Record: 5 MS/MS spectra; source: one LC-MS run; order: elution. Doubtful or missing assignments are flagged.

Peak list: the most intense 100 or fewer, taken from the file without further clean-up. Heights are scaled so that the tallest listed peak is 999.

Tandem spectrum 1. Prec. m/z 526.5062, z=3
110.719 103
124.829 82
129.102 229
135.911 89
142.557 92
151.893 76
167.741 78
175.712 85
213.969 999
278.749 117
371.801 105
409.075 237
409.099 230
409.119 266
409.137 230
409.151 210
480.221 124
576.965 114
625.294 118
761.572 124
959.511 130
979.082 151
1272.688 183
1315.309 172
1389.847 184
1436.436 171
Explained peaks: nothing assigned
Potential peptides: none found

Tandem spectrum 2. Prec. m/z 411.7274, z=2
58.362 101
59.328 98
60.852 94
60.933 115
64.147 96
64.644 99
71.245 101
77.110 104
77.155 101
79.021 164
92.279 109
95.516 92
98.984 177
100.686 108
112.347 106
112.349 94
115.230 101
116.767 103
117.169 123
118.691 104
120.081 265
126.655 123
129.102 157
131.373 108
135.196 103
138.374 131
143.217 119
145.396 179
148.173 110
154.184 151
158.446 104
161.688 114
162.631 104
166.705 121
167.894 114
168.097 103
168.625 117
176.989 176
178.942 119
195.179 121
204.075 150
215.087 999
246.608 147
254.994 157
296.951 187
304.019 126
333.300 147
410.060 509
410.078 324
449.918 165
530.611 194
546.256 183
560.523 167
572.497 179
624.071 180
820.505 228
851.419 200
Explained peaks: nothing assigned
Potential peptides: not identified

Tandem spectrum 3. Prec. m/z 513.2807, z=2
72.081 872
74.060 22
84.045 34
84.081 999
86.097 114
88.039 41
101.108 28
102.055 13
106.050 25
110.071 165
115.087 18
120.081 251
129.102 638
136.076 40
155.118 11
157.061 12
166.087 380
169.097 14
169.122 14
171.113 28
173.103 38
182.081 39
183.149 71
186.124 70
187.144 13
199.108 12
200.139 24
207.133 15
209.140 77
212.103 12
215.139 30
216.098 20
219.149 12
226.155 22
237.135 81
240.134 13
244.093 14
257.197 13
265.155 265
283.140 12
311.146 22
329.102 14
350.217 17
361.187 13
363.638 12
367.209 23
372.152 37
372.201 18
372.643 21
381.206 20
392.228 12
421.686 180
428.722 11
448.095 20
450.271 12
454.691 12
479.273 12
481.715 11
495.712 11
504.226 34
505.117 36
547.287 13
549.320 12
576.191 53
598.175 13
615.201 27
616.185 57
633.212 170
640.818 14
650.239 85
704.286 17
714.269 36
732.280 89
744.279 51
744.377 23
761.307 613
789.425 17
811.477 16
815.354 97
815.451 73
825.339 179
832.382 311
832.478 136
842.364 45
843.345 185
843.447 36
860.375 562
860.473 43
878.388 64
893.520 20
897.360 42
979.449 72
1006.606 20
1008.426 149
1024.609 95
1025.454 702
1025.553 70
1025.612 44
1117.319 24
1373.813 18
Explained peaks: nothing assigned
Potential peptides: no reliable match

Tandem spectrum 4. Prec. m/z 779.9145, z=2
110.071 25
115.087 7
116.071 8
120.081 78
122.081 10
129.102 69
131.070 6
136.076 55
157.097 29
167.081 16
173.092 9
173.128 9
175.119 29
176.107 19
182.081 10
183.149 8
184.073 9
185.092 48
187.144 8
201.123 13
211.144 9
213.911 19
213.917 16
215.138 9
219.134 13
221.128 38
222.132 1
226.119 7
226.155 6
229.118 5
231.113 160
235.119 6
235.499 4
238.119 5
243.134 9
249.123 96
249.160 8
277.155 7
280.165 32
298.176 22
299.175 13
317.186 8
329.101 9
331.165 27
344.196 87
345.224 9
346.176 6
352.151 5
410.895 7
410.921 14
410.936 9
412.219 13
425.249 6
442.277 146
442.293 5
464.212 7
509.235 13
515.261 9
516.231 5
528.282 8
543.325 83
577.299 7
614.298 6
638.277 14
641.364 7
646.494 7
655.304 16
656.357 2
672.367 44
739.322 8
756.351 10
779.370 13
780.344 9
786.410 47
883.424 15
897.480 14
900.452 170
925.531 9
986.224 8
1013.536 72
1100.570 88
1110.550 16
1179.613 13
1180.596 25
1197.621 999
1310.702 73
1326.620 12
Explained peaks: nothing assigned
Potential peptides: unidentified
Some peaks fit a peptide that may have been co-isolated: FTIPSINNETPGIR/2 at m/z 779.91, with y1 175.119, b2 249.123, y3 345.224, y4 442.277, y5 543.325, y6 672.367, y7 786.410, y8 900.452, y9 1013.536, y10 1100.570, y11 1197.621, y12 1310.702

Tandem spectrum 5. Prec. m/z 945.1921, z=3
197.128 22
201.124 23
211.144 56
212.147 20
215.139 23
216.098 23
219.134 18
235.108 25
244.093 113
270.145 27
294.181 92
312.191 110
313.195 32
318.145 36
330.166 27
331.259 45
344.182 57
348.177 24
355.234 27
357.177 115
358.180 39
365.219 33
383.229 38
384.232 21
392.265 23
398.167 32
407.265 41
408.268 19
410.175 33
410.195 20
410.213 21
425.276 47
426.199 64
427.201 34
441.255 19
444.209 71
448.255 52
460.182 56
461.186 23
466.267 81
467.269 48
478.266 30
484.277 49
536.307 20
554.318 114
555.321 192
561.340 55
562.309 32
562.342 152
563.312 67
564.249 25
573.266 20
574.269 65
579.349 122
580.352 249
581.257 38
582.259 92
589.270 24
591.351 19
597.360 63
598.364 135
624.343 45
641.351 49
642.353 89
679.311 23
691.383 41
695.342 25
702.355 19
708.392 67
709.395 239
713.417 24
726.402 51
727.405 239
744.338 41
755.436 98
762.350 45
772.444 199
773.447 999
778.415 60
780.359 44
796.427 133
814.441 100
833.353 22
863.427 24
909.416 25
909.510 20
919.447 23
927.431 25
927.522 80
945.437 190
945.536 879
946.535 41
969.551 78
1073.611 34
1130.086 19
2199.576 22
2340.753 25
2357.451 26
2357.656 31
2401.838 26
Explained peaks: nothing assigned
Potential peptides: no reliable match
Some peaks fit a peptide that may have been co-isolated: TAPLTLESL/1 at m/z 944.53, with y2 219.134, b3 270.145, y3 348.177, b4 383.229, b5 484.277, y5 562.309, b6 597.360, b7 726.402, y7 772.444

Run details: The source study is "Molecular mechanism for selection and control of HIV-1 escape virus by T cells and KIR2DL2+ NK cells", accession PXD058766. Species in the dataset: Homo sapiens and Human immunodeficiency virus 1. Sample conditions: strain: CD4.221-C*12:02; material: B lymphoblastoid cells; treatment: HIV-1 NL4-3 PolV472A infection; genotype: virus Pol V472A mutant; time: 3 days post infection; extract: HLA class I peptides (W6/32 immunoprecipitation); fraction: odd fraction pool. The peptides were analyzed without enzymatic digestion. For these measurements the instrument was Q Exactive HF.